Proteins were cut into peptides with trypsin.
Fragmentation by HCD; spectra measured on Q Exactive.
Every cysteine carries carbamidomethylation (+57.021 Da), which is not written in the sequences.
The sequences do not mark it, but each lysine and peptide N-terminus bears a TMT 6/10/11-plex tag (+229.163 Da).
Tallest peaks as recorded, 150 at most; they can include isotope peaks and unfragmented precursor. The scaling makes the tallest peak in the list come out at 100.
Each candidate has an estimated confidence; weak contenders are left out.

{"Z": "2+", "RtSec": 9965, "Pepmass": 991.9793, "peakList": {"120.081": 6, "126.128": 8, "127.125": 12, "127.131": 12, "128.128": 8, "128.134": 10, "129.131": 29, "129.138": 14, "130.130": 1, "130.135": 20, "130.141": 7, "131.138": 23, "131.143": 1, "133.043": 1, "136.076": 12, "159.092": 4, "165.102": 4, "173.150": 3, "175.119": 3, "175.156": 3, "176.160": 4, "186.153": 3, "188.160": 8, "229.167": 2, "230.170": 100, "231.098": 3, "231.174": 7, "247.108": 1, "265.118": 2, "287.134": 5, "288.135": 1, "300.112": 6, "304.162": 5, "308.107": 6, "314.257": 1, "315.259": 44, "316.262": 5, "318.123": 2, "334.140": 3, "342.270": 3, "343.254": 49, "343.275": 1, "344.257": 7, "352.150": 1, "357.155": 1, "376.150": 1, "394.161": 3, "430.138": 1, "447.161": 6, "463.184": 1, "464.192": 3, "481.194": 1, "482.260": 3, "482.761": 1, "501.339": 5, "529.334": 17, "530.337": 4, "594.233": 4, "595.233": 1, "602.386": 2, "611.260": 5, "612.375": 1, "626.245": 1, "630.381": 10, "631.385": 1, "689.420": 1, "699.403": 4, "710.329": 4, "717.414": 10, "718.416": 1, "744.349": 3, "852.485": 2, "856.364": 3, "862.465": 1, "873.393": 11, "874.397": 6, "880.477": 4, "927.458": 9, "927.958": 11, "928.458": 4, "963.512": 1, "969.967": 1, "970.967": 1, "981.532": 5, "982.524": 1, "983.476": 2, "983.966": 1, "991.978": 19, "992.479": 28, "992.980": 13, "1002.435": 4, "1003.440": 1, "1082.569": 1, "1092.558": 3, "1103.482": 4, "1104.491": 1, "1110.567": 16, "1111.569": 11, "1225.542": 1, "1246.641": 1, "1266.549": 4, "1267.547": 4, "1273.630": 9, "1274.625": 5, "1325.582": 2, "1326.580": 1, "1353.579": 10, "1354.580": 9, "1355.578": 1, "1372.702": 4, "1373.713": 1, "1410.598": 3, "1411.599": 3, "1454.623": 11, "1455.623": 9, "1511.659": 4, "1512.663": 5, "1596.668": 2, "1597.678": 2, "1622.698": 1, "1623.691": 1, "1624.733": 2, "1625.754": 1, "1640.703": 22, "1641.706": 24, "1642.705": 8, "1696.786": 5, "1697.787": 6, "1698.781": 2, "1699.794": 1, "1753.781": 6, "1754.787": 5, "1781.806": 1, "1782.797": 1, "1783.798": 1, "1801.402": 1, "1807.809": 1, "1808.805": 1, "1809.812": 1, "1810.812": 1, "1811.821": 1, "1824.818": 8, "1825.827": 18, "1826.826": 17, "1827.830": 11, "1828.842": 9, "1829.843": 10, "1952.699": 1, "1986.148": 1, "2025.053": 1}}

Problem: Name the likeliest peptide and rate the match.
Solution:
* IWTSYTEYVFCRE [firm, 99%]

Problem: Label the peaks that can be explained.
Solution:
| m/z | ion |
|---|---|
| 304.162 | y2 |
| 464.192 | y3 |
| 611.260 | y4 |
| 710.329 | y5 |
| 873.393 | y6 |
| 1002.435 | y7 |
| 1103.482 | y8 |
| 1266.549 | y9 |
| 1353.579 | y10 |
| 1454.623 | y11 |
| 1640.703 | y12 |
| 343.254 | b1 |
| 529.334 | b2 |
| 630.381 | b3 |
| 717.414 | b4 |
| 880.477 | b5 |
| 981.532 | b6 |
| 1110.567 | b7 |
| 1273.630 | b8 |
| 1372.702 | b9 |
| 287.134 | y2-NH3 |
| 447.161 | y3-NH3 |
| 594.233 | y4-NH3 |
| 856.364 | y6-NH3 |
| 1622.698 | y12-H2O |
| 1623.691 | y12-NH3 |
| 612.375 | b3-H2O |
| 699.403 | b4-H2O |
| 862.465 | b5-H2O |
| 963.512 | b6-H2O |
| 1092.558 | b7-H2O |
| 315.259 | a1 |
| 501.339 | a2 |
| 602.386 | a3 |
| 689.420 | a4 |
| 852.485 | a5 |
| 1082.569 | a7 |
| 991.978 | p++ |
| 231.098 | int. TE |
| 247.108 | int. YT-H2O |
| 265.118 | int. YT |
| 288.135 | int. WT |
| 308.107 | int. FC |
| 334.140 | int. TSY-H2O |
| 352.150 | int. TSY |
| 376.150 | int. YTE-H2O |
| 394.161 | int. YTE |
| 481.194 | int. SYTE |
| 120.081 | imm(F) |
| 133.043 | imm(C(cam)) |
| 136.076 | imm(Y) |
| 159.092 | imm(W) |
| 230.170 | whole tag |
| 126.128 | reporter |
| 127.125 | reporter |
| 127.131 | reporter |
| 128.128 | reporter |
| 128.134 | reporter |
| 129.131 | reporter |
| 129.138 | reporter |
| 130.130 | reporter |
| 130.135 | reporter |
| 130.141 | reporter |
| 131.138 | reporter |
| 131.143 | reporter |
| 231.174 | whole tag isotope |
| 316.262 | a1 isotope |
| 344.257 | b1 isotope |
| 530.337 | b2 isotope |
| 595.233 | y4-NH3 isotope |
| 631.385 | b3 isotope |
| 718.416 | b4 isotope |
| 874.397 | y6 isotope |
| 992.479 | p++ isotope |
| 992.980 | p++ 2nd isotope |
| 1003.440 | y7 isotope |
| 1104.491 | y8 isotope |
| 1111.569 | b7 isotope |
| 1267.547 | y9 isotope |
| 1274.625 | b8 isotope |
| 1354.580 | y10 isotope |
| 1355.578 | y10 2nd isotope |
| 1373.713 | b9 isotope |
| 1455.623 | y11 isotope |
| 1641.706 | y12 isotope |
| 1642.705 | y12 2nd isotope |

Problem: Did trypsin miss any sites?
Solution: 1 found, after R12.

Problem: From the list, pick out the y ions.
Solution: y2, y3, y4, y5, y6, y7, y8, y9, y10, y11 and y12.